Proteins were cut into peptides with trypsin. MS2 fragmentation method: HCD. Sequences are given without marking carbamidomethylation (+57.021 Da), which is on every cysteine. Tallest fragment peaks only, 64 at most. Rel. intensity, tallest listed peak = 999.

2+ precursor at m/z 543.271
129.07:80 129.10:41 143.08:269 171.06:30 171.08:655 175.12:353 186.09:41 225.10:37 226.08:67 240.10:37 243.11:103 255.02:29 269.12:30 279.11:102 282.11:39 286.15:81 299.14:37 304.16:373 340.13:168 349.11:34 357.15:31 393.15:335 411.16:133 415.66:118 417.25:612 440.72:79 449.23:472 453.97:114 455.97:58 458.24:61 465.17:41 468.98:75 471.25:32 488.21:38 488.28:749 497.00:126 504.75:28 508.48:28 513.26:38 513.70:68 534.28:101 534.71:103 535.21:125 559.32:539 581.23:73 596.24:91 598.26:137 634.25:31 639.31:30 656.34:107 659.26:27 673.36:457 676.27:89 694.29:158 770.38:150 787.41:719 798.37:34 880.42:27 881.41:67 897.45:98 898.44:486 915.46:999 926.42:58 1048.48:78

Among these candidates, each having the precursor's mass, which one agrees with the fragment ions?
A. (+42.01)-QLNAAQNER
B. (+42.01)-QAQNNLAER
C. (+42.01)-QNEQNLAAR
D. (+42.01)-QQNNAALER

Candidate D: (+42.01)-QQNNAALER. Matched b and y ion counts: 5 for A, 7 for B, 4 for C and 12 for D.

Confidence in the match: near certain
Interpreted peaks: {"175.12": "y1", "304.16": "y2", "417.25": "y3", "488.28": "y4", "559.32": "y5", "673.36": "y6", "787.41": "y7", "915.46": "y8", "458.24": "y8++", "171.08": "b1", "299.14": "b2", "598.26": "b5", "286.15": "y2-H2O", "471.25": "y4-NH3", "656.34": "y6-NH3", "770.38": "y7-NH3", "897.45": "y8-H2O", "898.44": "y8-NH3", "449.23": "y8-H2O++", "282.11": "b2-NH3", "581.23": "b5-NH3", "143.08": "a1", "186.09": "internal NA", "243.11": "internal QN", "357.15": "internal QNN"}